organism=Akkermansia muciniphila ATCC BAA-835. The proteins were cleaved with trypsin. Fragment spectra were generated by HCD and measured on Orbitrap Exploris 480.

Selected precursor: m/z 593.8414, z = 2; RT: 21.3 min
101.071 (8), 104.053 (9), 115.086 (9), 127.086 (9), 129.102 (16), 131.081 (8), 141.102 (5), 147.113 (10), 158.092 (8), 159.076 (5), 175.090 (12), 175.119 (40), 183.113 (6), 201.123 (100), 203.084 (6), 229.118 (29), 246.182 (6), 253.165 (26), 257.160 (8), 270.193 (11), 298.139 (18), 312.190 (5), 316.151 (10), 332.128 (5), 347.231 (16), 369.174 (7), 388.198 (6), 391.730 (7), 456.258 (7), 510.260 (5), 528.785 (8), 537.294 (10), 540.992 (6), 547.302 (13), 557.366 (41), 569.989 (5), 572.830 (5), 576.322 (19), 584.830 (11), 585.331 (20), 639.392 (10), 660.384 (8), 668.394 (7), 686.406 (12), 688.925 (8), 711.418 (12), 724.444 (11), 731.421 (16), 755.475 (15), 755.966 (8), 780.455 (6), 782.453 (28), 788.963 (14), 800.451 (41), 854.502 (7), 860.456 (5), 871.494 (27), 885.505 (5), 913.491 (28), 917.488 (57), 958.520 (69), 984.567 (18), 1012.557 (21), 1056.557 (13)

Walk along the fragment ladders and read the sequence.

A precursor at m/z 593.8414 with charge 2+ means a neutral mass of 1185.668 Da.

y series, reading in from the C-terminus, initial value water plus a proton (19.018):
y1 175.119: +156.101 = R
y(n) 547.302: +372.183 = an unread stretch
y(n) 660.384: +113.082 = L/I
y(n) 731.421: +71.037 = A
y(n) 860.456: +129.035 = E
y(n) 917.488: +57.032 = G
MH+ exceeds the last y ion by 269.19, corresponding to possibly L/I + R (order not shown)

b ladder as read from the N-terminus, with a proton (1.007) as the base:
b2 270.193: +269.186 = possibly L/I + R (order not shown)
b(n) 456.258: +186.065 = possibly W, or A + D, or E + G (order not shown)
b(n) 711.418: +255.160 = possibly R + V (order not shown)
b(n) 782.453: +71.035 = A
b(n) 913.491: +131.038 = M
b(n) 1012.557: +99.066 = V
Remainder from the last b ion to MH+ minus water: 156.11 = R

b 711.418 plus y 547.302 differs from the neutral mass plus two protons by 71.04 = A

Together the steps give [269.186 Da]GEALAAMVR, with each open stretch written as its mass. L stands for leucine or isoleucine, which have the same mass.

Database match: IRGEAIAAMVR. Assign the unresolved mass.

IR weighs 269.185, for the gap of 269.186.
Whole peptide: calculated 1185.665 Da, measured 1185.668.

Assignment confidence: 99%
Peak annotations: M immonium at 104.053 | y1-17 at 158.092 | y1 at 175.119 | b2-17 at 253.165 | y2-17 at 257.160 | b2 at 270.193 | y3-17 at 388.198 | b8^2 at 391.730 | b4 at 456.258 | b5-17 at 510.260 | y10-17^2 at 528.785 | y10^2 at 537.294 | y5 at 547.302 | precursor-18^2 at 584.830 | precursor-17^2 at 585.331 | y6 at 660.384 | b7 at 711.418 | y7 at 731.421 | b8 at 782.453 | y8 at 860.456 | b9 at 913.491 | y9 at 917.488 | a10 at 984.567 | b10 at 1012.557 | y10-17 at 1056.557
Looks chimeric with: DLSANEPITVK (2+), giving y1 at 147.113 | b2 at 229.118 | y2 at 246.182 | b3 at 316.151 | y3 at 347.231 | y5 at 557.366 | y6 at 686.406 | y7 at 800.451 | y8 at 871.494 | y9 at 958.520